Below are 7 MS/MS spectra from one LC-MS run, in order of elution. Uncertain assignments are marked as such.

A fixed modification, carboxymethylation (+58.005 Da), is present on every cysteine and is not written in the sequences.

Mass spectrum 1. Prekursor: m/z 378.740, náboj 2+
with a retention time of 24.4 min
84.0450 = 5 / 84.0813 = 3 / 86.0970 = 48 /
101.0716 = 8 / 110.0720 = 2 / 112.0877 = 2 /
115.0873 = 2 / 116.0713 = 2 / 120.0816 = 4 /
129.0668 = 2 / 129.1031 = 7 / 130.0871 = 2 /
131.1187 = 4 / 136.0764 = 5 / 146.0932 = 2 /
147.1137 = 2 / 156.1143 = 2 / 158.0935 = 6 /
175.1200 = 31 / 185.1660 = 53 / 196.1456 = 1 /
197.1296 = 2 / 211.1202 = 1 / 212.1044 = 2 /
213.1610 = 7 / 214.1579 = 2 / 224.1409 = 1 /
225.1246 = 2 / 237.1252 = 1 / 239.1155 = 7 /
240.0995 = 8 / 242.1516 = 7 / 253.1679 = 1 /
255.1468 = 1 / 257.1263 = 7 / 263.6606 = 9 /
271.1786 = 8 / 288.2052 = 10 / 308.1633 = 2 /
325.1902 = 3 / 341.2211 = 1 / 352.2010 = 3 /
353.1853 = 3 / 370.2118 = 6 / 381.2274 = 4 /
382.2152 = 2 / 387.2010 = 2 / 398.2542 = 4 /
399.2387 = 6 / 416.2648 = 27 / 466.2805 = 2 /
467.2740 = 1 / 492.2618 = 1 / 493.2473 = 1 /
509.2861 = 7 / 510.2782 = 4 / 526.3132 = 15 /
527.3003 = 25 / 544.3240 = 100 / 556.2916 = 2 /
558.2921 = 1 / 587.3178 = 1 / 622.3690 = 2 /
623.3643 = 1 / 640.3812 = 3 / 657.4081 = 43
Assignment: VLAGQLR, probability 0.98
Modifications: none | Calculated mass: 755.4654 Da | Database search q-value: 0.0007
Ion assignments: 175.1200 y1 +R, 288.2052 y2 +L, 416.2648 y3 +Q, 544.3240 y5 +AG, 657.4081 y6 +L, 213.1610 b2 +VL, 341.2211 b4 +AG, 158.0935 y1-NH3, 271.1786 y2-NH3, 398.2542 y3-H2O, 399.2387 y3-NH3, 527.3003 y5-NH3, 640.3812 y6-NH3, 185.1660 a2, 129.0668 internal AG, 214.1579 internal QL-CO, 242.1516 internal QL, 257.1263 internal AGQ, 370.2118 internal LAGQ, 84.0450 immonium Q-NH3, 86.0970 immonium L/I, 101.0716 immonium Q, 112.0877 immonium R-NH3

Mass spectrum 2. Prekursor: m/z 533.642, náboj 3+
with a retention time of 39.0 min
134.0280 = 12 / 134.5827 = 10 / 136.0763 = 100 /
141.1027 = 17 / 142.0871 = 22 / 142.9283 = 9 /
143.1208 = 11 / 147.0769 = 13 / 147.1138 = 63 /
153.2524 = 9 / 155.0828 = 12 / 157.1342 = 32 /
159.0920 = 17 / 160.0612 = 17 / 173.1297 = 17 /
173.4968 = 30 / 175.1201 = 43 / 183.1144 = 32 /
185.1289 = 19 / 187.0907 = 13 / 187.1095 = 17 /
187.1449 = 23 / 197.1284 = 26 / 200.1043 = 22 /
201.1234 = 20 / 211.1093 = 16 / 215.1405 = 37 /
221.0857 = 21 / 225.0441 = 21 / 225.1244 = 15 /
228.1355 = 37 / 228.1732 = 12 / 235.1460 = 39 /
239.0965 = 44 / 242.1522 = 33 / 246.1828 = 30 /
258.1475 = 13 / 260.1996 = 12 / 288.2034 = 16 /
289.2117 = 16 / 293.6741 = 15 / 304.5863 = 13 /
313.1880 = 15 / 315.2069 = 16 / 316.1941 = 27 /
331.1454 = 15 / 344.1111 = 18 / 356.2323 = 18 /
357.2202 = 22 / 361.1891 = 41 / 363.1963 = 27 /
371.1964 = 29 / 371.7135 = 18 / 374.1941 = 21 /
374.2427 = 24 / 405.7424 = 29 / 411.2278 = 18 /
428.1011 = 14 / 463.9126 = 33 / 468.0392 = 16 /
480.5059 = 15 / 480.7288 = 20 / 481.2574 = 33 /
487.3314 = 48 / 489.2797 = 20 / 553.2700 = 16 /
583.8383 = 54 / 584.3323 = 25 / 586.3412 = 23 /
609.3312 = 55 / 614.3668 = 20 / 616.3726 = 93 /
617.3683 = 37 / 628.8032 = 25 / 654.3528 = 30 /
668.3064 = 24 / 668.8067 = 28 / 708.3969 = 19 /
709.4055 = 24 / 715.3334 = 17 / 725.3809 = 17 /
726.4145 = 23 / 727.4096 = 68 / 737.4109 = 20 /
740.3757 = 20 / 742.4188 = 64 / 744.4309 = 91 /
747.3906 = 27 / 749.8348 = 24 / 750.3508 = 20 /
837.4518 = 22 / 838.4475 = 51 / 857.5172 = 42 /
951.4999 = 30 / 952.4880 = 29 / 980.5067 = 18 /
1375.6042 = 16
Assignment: LSQVDAKLQEVIAGK, probability 0.98
Modifications: none | Calculated mass: 1597.9039 Da | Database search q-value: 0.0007
Ion assignments: 147.1138 y1 +K, 487.3314 y5, 616.3726 y6 +E, 744.4309 y7 +Q, 857.5172 y8 +L, 586.3412 y11++ +DAK, 201.1234 b2 +LS, 742.4188 b7, 371.7135 b7++, 187.1095 y2-NH3, 258.1475 y3-NH3, 726.4145 y7-H2O, 727.4096 y7-NH3, 183.1144 b2-H2O, 411.2278 b4-NH3, 725.3809 b7-NH3, 363.1963 b7-NH3++, 173.1297 a2, 242.1522 internal IAG, 371.1964 internal LQE

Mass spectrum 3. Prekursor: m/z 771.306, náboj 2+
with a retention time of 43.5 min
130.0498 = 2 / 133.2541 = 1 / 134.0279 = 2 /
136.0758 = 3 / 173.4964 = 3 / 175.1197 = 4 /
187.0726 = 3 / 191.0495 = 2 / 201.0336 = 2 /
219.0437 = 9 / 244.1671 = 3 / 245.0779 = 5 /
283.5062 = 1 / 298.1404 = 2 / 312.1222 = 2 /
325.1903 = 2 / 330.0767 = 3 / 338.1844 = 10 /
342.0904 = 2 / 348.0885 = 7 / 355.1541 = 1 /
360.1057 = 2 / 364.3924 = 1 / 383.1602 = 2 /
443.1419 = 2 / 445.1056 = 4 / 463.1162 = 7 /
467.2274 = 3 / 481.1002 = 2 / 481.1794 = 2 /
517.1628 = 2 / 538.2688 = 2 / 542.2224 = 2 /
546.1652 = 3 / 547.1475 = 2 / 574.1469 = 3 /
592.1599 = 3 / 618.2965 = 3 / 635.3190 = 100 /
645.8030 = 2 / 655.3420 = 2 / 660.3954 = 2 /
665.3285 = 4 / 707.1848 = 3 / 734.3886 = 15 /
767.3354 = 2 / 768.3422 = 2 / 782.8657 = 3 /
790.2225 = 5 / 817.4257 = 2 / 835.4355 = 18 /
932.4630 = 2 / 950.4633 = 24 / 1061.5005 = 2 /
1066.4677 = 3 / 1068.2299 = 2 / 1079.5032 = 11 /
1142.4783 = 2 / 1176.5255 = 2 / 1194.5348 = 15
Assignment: CGEDEDTVPAEYR, probability 0.99
Modifications: only the fixed ones | Calculated mass: 1540.5988 Da | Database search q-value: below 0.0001
Ion assignments: 175.1197 y1 +R, 338.1844 y2 +Y, 467.2274 y3 +E, 538.2688 y4 +A, 635.3190 y5 +P, 734.3886 y6 +V, 835.4355 y7 +T, 950.4633 y8 +D, 1079.5032 y9 +E, 1194.5348 y10 +D, 219.0437 b2 +CG, 348.0885 b3 +E, 463.1162 b4 +D, 592.1599 b5 +E, 707.1848 b6 +D, 618.2965 y5-NH3, 817.4257 y7-H2O, 1061.5005 y9-H2O, 1176.5255 y10-H2O, 201.0336 b2-H2O, 330.0767 b3-H2O, 445.1056 b4-H2O, 574.1469 b5-H2O, 790.2225 b7-H2O, 134.0279 a1, 191.0495 a2, 187.0726 internal GE, 245.0779 internal ED, 298.1404 internal PAE, 360.1057 internal DED, 136.0758 immonium Y

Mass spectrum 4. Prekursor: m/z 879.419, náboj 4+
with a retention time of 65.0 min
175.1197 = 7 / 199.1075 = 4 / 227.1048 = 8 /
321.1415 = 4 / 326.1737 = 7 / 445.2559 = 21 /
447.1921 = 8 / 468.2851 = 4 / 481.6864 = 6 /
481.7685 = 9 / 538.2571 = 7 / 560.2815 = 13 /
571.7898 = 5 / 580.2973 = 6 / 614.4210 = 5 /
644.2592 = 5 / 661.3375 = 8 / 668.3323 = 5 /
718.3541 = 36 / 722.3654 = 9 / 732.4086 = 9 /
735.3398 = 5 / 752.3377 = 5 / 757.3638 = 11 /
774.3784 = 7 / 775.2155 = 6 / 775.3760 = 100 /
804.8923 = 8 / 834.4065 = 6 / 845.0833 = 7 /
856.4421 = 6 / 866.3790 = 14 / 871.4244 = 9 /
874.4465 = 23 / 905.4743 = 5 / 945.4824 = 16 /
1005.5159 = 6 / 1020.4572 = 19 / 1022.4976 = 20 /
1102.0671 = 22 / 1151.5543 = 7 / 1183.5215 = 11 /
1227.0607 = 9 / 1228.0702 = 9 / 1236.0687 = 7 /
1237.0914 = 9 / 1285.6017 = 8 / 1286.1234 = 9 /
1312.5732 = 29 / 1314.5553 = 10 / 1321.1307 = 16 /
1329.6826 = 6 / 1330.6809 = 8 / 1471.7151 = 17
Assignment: KCFSIDNPGYEPEVVAVHPGGDTVAVGGTDGNVR, probability 0.90
Modifications: only the fixed ones | Calculated mass: 3513.6471 Da | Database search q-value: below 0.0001
Ion assignments: 175.1197 y1 +R, 445.2559 y4 +GNV, 560.2815 y5 +D, 661.3375 y6 +T, 718.3541 y7 +G, 775.3760 y8 +G, 874.4465 y9 +V, 945.4824 y10 +A, 1471.7151 y16, 804.8923 y17++ +H, 1102.0671 y23++, 752.3377 b6, 866.3790 b7 +N, 1020.4572 b9 +PG, 1183.5215 b10 +Y, 1312.5732 b11 +E, 1022.4976 b18++, 1236.0687 b23++, 1285.6017 b24++ +V, 1321.1307 b25++ +A, 757.3638 y8-H2O, 856.4421 y9-H2O, 1227.0607 b23-H2O++, 199.1075 internal EP-CO, 227.1048 internal EP, 326.1737 internal PEV, 447.1921 internal PGYE

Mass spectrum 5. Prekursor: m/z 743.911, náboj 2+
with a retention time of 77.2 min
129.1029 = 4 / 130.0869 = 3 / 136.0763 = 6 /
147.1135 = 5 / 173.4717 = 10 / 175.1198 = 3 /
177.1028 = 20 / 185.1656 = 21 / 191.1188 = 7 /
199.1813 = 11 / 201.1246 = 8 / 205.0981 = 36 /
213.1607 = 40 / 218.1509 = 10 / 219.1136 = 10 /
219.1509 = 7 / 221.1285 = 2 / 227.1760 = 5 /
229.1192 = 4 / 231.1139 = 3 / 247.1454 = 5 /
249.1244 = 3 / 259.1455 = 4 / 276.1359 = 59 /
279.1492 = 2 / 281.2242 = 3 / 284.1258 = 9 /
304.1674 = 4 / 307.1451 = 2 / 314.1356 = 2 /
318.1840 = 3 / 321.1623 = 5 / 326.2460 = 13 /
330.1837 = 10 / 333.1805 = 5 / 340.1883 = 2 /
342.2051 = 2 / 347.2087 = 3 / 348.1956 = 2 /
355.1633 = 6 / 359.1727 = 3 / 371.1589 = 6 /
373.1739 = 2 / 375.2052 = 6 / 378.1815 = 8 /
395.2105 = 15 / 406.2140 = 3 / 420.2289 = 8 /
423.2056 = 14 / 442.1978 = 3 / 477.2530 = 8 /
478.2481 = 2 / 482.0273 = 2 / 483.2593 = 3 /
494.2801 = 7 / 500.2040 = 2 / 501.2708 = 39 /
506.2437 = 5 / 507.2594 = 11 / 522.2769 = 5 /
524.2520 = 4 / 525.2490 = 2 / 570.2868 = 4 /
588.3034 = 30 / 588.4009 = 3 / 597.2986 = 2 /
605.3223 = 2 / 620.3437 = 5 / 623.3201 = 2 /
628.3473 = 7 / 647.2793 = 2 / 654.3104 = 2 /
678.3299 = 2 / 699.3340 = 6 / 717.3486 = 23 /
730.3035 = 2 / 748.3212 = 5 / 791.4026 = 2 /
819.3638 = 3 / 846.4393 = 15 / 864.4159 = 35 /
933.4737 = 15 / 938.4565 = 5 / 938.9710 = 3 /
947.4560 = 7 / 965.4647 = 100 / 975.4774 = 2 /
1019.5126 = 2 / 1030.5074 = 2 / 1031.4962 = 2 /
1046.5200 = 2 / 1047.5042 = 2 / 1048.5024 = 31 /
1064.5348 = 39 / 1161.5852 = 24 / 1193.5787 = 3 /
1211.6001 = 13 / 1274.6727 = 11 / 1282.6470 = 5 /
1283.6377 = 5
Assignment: VLIIDSPEISSWK, probability 0.99
Modifications: none | Calculated mass: 1485.8079 Da | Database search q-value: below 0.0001
Ion assignments: 147.1135 y1 +K, 420.2289 y3 +SW, 507.2594 y4 +S, 620.3437 y5 +I, 846.4393 y7 +PE, 933.4737 y8 +S, 1048.5024 y9 +D, 1161.5852 y10 +I, 1274.6727 y11 +I, 213.1607 b2 +VL, 326.2460 b3 +I, 129.1029 y1-H2O, 130.0869 y1-NH3, 185.1656 a2, 314.1356 internal SPE, 340.1883 internal PEI, 342.2051 internal IID

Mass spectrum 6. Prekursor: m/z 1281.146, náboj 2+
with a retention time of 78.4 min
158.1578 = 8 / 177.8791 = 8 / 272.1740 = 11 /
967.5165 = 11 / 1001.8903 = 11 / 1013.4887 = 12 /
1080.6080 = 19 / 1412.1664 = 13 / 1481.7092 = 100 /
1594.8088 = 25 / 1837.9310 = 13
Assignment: GPGDVVSIEILPGAAATPSGDDAQAPR, probability 0.60
Ion assignments: 272.1740 y2 +PR, 1481.7092 y16, 1594.8088 y17 +L, 967.5165 b10, 1080.6080 b11 +L

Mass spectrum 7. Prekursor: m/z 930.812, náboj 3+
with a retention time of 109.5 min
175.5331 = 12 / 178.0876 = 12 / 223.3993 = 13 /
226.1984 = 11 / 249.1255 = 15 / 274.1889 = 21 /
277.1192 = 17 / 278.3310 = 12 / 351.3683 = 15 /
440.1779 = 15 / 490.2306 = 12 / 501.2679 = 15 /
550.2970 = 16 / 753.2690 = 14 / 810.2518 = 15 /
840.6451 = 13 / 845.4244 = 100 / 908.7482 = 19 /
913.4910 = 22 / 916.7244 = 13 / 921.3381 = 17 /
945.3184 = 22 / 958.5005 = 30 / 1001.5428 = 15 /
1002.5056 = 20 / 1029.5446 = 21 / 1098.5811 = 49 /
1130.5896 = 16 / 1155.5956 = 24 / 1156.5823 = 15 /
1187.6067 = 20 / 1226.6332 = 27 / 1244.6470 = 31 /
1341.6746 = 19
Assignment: LLGTIYTAAEEIEAAGGTALPCVVDVR, probability 0.90
Modifications: only the fixed ones | Calculated mass: 2789.4157 Da | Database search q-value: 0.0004
Ion assignments: 274.1889 y2 +VR, 845.4244 y7, 958.5005 y8 +L, 1029.5446 y9 +A, 1130.5896 y10 +T, 1187.6067 y11 +G, 1244.6470 y12 +G, 1226.6332 y12-H2O

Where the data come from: Biological source: Mus musculus. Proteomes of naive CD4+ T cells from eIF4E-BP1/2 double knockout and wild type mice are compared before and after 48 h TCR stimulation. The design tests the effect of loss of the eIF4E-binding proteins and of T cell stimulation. Proteolysis was carried out with trypsin. MS used: Orbitrap Fusion.